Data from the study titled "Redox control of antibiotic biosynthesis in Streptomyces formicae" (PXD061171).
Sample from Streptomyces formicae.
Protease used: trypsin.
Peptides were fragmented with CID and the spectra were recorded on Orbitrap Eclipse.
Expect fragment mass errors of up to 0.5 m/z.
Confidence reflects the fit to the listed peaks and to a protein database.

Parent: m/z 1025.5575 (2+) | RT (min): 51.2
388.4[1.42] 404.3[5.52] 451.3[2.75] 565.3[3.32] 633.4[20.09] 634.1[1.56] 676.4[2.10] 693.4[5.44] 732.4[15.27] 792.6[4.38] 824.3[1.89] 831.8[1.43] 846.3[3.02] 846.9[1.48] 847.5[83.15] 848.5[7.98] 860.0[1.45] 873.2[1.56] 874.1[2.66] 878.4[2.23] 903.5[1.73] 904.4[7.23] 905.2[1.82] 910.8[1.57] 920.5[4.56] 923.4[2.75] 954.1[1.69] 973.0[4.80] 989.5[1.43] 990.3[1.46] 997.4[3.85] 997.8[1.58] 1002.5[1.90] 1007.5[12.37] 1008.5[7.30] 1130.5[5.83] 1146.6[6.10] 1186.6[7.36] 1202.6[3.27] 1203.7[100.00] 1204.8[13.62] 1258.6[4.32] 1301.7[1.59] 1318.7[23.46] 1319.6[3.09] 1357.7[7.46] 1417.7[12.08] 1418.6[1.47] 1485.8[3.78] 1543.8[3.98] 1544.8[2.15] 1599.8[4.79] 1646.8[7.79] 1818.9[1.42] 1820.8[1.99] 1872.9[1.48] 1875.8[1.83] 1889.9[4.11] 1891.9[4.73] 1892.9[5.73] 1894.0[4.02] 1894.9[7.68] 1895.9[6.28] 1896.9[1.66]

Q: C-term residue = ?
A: Residue: lysine (K).

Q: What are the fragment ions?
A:
451.3,y(1)
565.3,y(2)
693.4,y(3)
792.6,y(4)
920.5,y(5)
1146.6,y(7)
1203.7,y(8)
1318.7,y(9)
1417.7,y(10)
1646.8,y(13)
404.3,b(1)
633.4,b(4)
732.4,b(5)
847.5,b(6)
904.4,b(7)
1130.5,b(9)
1258.6,b(10)
1357.7,b(11)
1485.8,b(12)
1599.8,b(13)
676.4,y(3)-NH3
1186.6,y(8)-NH3
848.5,b(6) iso1
1204.8,y(8) iso1
1319.6,y(9) iso1
1418.6,y(10) iso1

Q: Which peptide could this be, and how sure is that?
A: [TMTpro]-VGGDVDGPEQVQNK[TMTpro]
Estimated probability: 0.99

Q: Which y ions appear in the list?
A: y1, y2, y3, y4, y5, y7, y8, y9, y10 and y13.

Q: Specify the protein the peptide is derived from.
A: UPF0182 protein KY5_5326 (KY5_5326, A0A291QFT9), residues 789 to 802.

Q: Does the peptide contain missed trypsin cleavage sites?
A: The peptide contains none.

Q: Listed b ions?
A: b1, b4, b5, b6, b7, b9, b10, b11, b12 and b13.